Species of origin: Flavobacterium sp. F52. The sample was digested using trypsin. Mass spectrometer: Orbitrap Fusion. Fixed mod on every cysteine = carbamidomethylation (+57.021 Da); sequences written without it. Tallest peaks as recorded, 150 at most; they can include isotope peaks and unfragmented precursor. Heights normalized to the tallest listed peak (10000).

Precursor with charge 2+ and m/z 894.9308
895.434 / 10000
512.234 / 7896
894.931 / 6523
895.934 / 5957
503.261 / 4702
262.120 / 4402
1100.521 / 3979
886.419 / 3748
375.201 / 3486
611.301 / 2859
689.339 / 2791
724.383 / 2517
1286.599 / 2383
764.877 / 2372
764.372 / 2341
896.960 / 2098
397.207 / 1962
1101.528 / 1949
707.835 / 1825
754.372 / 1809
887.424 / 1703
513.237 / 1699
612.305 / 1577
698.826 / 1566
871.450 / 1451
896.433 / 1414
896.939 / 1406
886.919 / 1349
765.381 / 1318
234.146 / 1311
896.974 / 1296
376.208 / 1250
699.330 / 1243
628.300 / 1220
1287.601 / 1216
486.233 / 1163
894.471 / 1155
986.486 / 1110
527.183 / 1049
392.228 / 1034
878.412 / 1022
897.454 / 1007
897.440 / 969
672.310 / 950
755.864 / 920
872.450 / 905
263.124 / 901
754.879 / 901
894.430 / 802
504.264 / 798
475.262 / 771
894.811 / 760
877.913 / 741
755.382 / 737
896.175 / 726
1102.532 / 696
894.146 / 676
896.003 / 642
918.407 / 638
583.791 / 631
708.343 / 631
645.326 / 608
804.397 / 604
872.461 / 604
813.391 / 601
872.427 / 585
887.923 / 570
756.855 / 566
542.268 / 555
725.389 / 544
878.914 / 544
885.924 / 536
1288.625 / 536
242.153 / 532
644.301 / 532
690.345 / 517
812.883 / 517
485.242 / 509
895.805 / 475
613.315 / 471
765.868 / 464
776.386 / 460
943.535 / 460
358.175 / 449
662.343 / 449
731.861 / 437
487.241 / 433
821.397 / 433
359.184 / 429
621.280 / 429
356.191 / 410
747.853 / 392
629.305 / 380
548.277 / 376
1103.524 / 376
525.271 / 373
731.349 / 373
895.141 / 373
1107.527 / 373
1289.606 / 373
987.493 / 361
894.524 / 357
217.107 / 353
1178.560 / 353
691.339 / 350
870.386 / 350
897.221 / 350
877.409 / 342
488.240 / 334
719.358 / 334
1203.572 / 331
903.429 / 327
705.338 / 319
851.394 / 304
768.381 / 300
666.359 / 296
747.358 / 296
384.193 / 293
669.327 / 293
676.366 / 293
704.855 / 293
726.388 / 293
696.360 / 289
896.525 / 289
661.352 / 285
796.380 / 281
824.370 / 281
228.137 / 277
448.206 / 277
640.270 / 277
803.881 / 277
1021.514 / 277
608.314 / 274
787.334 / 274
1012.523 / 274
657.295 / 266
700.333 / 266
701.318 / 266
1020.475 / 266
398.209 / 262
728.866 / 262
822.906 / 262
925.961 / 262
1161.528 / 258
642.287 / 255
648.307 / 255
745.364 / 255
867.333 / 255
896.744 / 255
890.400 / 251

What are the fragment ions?
y2 234.15
y3 397.21
y4 512.23
y5 611.30
y6 724.38
y7 871.45
y8 986.49
y9 1100.52
y10 1286.60
y11^2 707.84
y12^2 764.37
y13^2 821.40
b2 262.12
b3 375.20
b4 503.26
b5 689.34
b7 918.41
b9 1178.56
y11-H2O^2 698.83
y12-NH3^2 755.86
y13-NH3^2 812.88
b3-NH3 358.18
b4-NH3 486.23
b5-NH3 672.31
b9-NH3 1161.53
a4 475.26
parent-H2O^2 885.92
parent-NH3^2 886.42
parent^2 894.93
internal-NLQ 356.19
internal-NLQW 542.27
b2+i 263.12
b3+i 376.21
y3+i 398.21
b4-NH3+i 487.24
b4+i 504.26
y4+i 513.24
y5+i 612.31
b5+i 690.35
y11-H2O^2+i 699.33
y6+i 725.39
y6+2i 726.39
y12^2+i 764.88
y12^2+2i 765.38
y13-NH3^2+i 813.39
y7+i 872.45
y7+i 872.46
parent-NH3^2+i 886.92
parent-NH3^2+2i 887.42
parent-NH3^2+3i 887.92
parent^2+i 895.43
parent^2+2i 895.93
parent^2+3i 896.43
y8+i 987.49
y9+i 1101.53
y9+2i 1102.53
y10+i 1287.60

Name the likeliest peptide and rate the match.
FNLQWNDFLVDYSK
Probability correct: 99%
Other possibilities: none

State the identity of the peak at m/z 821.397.
The peak at m/z 821.397 is assigned to y13^2, which represents the last 13 residues (NLQWNDFLVDYSK), charge 2+.

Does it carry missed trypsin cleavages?
Count: 0.

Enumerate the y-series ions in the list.
y2, y3, y4, y5, y6, y7, y8, y9, y10, y11, y12 and y13.